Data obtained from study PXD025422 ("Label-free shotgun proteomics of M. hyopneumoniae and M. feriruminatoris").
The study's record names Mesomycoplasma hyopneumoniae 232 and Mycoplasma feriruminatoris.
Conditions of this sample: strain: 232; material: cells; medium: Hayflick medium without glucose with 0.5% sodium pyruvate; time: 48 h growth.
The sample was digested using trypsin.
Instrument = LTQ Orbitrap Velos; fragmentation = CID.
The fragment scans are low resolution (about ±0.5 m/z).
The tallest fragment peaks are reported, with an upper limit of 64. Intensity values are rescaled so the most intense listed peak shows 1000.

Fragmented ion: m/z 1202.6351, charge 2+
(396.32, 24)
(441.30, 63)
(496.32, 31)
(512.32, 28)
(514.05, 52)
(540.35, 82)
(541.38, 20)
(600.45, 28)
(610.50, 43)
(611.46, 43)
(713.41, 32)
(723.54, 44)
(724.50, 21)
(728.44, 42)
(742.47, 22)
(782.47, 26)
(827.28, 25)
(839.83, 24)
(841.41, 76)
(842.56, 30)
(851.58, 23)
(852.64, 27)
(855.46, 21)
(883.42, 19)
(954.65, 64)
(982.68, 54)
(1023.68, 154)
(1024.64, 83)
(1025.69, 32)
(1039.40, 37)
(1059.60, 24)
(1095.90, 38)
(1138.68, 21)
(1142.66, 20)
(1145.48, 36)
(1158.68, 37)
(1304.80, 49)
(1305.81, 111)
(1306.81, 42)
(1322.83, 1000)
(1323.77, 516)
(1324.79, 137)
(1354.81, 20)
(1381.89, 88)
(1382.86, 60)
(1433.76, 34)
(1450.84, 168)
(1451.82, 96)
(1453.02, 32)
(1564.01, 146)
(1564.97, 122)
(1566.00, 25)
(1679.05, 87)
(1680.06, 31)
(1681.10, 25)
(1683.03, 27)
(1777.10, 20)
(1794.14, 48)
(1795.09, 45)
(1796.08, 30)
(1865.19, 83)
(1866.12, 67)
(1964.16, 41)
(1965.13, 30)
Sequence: DVIIVADDLKPSDTAQLNSYVK (confident, 99%)
Chemical formula: C106H174N26O37; Error: +1.0 ppm; Explained intensity: 82%; Backbone bonds with an ion: 16 of 21; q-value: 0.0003; Protein match: Phosphoenolpyruvate-protein phosphotransferase (ptsI, Q600I5); Residues: 158-179; Taxon: Mesomycoplasma hyopneumoniae; Neutral mass: 2403.256 Da; Stretches of unproven order: P11-S12, T14-A15, S19-K22
Annotated peaks:
| m/z | ion |
|---|---|
| 441.30 | b4 |
| 496.32 | y4 |
| 540.35 | b5 |
| 541.38 | b5+i |
| 610.50 | y5 |
| 611.46 | b6 |
| 723.54 | y6 |
| 724.50 | y6+i |
| 782.47 | y14^2 |
| 851.58 | y7 |
| 954.65 | b9 |
| 982.68 | y18^2 |
| 1023.68 | y9 |
| 1024.64 | y9+i |
| 1039.40 | y19^2 |
| 1095.90 | y20^2 |
| 1138.68 | y10 |
| 1145.48 | y21^2 |
| 1304.80 | y12-H2O |
| 1305.81 | y12-NH3 |
| 1306.81 | y12-NH3+i |
| 1322.83 | y12 |
| 1323.77 | y12+i |
| 1381.89 | b13 |
| 1382.86 | b13+i |
| 1433.76 | y13-NH3 |
| 1450.84 | y13 |
| 1451.82 | y13+i |
| 1564.01 | y14 |
| 1564.97 | y14+i |
| 1679.05 | y15 |
| 1680.06 | y15+i |
| 1777.10 | b17-H2O |
| 1794.14 | y16 |
| 1795.09 | b17 |
| 1796.08 | b17+i |
| 1865.19 | y17 |
| 1866.12 | y17+i |
| 1964.16 | y18 |
| 1965.13 | y18+i |